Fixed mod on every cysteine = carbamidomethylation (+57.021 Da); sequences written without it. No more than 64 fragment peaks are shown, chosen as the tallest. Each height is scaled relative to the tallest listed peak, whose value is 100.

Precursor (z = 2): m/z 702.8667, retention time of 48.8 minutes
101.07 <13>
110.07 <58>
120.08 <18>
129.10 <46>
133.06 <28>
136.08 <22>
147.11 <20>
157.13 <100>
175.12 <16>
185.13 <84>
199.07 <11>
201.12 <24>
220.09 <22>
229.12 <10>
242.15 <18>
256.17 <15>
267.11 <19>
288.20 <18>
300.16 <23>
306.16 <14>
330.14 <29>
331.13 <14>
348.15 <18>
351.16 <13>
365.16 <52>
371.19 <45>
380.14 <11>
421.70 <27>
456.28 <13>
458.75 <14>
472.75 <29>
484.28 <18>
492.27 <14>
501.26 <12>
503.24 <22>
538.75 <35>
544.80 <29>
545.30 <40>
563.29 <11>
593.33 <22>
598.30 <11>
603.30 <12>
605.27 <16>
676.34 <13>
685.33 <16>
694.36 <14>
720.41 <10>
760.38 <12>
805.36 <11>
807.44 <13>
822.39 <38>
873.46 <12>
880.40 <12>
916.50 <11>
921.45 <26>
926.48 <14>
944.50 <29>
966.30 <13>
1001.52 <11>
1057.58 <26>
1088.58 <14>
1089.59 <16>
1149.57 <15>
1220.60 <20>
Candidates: {"ALADLVHSHIQSN": "99%"}
Mods: none
Calculated mass: 1403.7157 Da
Precursor mass error: +2.2 ppm
Matched intensity: 57%
Protein's organism: Homo sapiens
Neutral mass: 1403.719 Da
Residues the ladder does not order: A1-L2
Peak assignments:
101.07 <13> <Imm-Q>
110.07 <58> <Imm-H>
120.08 <18> <unassigned>
129.10 <46> <unassigned>
133.06 <28> <y1>
136.08 <22> <unassigned>
147.11 <20> <unassigned>
157.13 <100> <a2>
175.12 <16> <unassigned>
185.13 <84> <b2>
199.07 <11> <unassigned>
201.12 <24> <internal DL-CO>
220.09 <22> <y2>
229.12 <10> <internal DL>
242.15 <18> <internal IQ>
256.17 <15> <b3>
267.11 <19> <unassigned>
288.20 <18> <unassigned>
300.16 <23> <internal LAD>
306.16 <14> <unassigned>
330.14 <29> <y3-H2O>
331.13 <14> <y3-NH3>
348.15 <18> <y3>
351.16 <13> <unassigned>
365.16 <52> <unassigned>
371.19 <45> <b4>
380.14 <11> <unassigned>
421.70 <27> <unassigned>
456.28 <13> <a5>
458.75 <14> <unassigned>
472.75 <29> <b9^2>
484.28 <18> <b5>
492.27 <14> <unassigned>
501.26 <12> <unassigned>
503.24 <22> <unassigned>
538.75 <35> <unassigned>
544.80 <29> <unassigned>
545.30 <40> <unassigned>
563.29 <11> <unassigned>
593.33 <22> <b11^2>
598.30 <11> <y5>
603.30 <12> <unassigned>
605.27 <16> <unassigned>
676.34 <13> <unassigned>
685.33 <16> <y6>
694.36 <14> <unassigned>
720.41 <10> <b7>
760.38 <12> <unassigned>
805.36 <11> <y7-NH3>
807.44 <13> <b8>
822.39 <38> <y7>
873.46 <12> <unassigned>
880.40 <12> <unassigned>
916.50 <11> <a9>
921.45 <26> <y8>
926.48 <14> <b9-H2O>
944.50 <29> <b9>
966.30 <13> <unassigned>
1001.52 <11> <unassigned>
1057.58 <26> <b10>
1088.58 <14> <unassigned>
1089.59 <16> <unassigned>
1149.57 <15> <y10>
1220.60 <20> <y11>

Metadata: The sample comes from Homo sapiens. The sample: material: kidney tissue; method: LC-MS/MS, Q Exactive HF. The method of fragmentation was HCD.